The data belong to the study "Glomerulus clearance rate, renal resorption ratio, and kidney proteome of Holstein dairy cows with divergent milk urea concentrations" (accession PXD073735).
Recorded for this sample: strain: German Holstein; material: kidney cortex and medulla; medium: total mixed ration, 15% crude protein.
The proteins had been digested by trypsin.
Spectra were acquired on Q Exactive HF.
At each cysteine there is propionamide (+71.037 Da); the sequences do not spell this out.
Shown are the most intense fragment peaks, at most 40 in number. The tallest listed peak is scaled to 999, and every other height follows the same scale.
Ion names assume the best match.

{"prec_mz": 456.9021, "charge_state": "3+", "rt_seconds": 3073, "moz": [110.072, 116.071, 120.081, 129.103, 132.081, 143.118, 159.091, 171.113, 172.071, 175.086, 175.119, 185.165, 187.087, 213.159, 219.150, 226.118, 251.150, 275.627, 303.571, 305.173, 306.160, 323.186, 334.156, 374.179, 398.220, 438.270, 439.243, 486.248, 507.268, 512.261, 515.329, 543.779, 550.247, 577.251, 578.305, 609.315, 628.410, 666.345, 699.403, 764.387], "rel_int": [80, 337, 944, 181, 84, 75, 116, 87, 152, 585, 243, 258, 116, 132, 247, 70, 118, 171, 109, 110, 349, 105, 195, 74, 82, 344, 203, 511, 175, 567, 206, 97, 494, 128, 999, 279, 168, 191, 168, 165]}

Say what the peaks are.
110.07 imm. H; 120.08 imm. F; 175.12 y_1; 251.15 b_2; 275.63 y_4 2+; 306.16 y_2; 398.22 b_3; 486.25 y_8 2+; 512.26 b_4; 550.25 y_4; 609.32 b_5

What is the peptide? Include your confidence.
{"IHFNPPLPM(+15.99)MR": 0.85, "IHFNPPLPMM(+15.99)R": 0.15}
Too few site-determining ions to place the modification firmly.

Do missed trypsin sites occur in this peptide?
No, none.

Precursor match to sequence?
+0.2 ppm, based on a calculated m/z of 456.9020.